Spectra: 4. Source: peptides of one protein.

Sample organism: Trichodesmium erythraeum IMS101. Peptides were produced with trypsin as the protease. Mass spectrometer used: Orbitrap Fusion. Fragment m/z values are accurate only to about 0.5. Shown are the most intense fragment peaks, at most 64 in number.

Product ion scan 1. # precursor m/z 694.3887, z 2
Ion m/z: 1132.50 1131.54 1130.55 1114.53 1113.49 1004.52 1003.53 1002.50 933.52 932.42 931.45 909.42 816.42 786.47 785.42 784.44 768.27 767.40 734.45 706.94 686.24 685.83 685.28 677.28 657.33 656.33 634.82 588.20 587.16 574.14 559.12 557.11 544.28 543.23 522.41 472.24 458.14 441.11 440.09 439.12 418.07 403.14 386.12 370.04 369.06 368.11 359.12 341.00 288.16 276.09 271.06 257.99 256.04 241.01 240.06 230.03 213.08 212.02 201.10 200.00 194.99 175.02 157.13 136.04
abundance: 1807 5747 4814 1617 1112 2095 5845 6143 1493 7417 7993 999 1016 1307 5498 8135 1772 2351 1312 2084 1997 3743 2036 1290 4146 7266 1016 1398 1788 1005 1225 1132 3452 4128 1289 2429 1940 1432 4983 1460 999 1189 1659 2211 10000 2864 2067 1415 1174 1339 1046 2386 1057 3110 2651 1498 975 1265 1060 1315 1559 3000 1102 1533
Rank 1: QEQAFQLALAIR, probability 99%
Fragment ions: b3-NH3 369.06; y7 784.44; y8 931.45; y6 656.33; y9 1002.50; b4-NH3 440.09; y10 1130.55; y5 543.23; precursor-H2O++ 685.83; b2-NH3 241.01; y1 175.02; b3-H2O 368.11; b2-H2O 240.06; y4 472.24; b2 257.99; y7-NH3 767.40; b3-NH3 isotope 370.04; y3 359.12; b5-NH3 587.16; b3 386.12; a2 230.03; b4-H2O 439.12; b4-NH3 isotope 441.11; y2 288.16; y2-NH3 271.06

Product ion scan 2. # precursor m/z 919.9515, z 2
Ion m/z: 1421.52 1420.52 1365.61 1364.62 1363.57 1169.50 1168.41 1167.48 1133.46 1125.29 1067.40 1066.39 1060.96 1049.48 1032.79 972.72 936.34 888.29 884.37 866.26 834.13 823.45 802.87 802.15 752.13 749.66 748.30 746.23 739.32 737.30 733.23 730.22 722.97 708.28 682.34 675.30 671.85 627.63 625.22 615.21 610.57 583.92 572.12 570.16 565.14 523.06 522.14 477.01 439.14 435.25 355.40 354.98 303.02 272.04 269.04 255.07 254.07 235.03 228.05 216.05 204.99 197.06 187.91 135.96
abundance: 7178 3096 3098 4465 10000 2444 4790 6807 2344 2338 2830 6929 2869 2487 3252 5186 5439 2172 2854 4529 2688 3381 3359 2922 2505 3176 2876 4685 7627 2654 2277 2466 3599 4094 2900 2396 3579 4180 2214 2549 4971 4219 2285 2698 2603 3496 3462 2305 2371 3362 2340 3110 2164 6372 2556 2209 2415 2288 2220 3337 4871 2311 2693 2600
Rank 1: GM(+15.99)LTGPVTMLNWSYPR, probability 99%
Fragment ions: y11 1363.57; y8 1066.39; y9 1167.48; y2 272.04; b2 204.99; y9 isotope 1168.41; y11 isotope 1364.62; y5 708.28; y4 522.14; y3 435.25; y12 1420.52; y11++ 682.34; y8 isotope 1067.40; b2-NH3 187.91; Y immonium 135.96; y2-H2O 254.07

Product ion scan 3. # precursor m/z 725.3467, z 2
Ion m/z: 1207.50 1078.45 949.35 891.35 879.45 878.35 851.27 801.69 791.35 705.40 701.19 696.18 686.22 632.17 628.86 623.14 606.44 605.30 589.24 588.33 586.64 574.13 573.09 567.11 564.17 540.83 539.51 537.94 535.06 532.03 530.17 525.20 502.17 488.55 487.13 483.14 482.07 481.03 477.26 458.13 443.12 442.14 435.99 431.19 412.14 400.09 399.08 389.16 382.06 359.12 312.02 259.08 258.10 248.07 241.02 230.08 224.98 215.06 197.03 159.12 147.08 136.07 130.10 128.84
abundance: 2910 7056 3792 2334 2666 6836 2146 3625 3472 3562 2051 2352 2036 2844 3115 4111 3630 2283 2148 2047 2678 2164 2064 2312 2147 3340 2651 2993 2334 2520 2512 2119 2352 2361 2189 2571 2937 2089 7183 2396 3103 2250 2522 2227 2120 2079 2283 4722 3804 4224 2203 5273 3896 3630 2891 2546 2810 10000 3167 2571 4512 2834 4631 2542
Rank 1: EIEEASWQTQTK, probability 99%
Fragment ions: a2 215.06; y4 477.26; y9 1078.45; y7 878.35; y1 147.08; y3-NH3 359.12; y8 949.35; y2 248.07; y6 791.35; y10 1207.50; b2-H2O 224.98; y7 isotope 879.45; W immonium 159.12; y2-H2O 230.08; y5 605.30; y5-NH3 588.33

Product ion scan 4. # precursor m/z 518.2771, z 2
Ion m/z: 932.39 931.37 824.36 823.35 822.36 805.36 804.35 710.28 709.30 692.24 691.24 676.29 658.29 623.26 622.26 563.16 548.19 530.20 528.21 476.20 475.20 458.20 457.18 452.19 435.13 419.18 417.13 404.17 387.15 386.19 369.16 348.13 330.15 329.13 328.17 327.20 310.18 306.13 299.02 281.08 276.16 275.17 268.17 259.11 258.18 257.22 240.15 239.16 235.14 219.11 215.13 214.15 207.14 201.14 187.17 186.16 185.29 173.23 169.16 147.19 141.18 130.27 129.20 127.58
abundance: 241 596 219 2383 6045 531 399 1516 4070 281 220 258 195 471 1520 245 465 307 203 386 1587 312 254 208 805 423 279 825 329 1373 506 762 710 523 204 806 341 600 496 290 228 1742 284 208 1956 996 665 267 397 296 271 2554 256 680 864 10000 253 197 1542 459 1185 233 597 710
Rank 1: NVLSFAEQK, probability 99%
Fragment ions: a2 186.16; y7 822.36; y6 709.30; b2 214.15; y7 isotope 823.35; y2-NH3 258.18; y2 275.17; y4 475.20; y5 622.26; y6 isotope 710.28; y3-H2O or a4 386.19; y2-H2O 257.22; y3 404.17; b3 327.20; y7-NH3 805.36; y5 isotope 623.26; y1 147.19; y7-H2O 804.35; y4 isotope 476.20; b3-NH3 310.18; y4-NH3 458.20; y4-H2O 457.18; y6-H2O 691.24

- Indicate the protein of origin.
  5-methyltetrahydropteroyltriglutamate--homocysteine methyltransferase (metE, Q117R7).

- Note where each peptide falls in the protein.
  EIEEASWQTQTK (42-53), NVLSFAEQK (338-346), GMLTGPVTMLNWSYPR (541-556), QEQAFQLALAIR (562-573).

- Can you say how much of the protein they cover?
  They account for 49 of the protein's 744 residues (7%).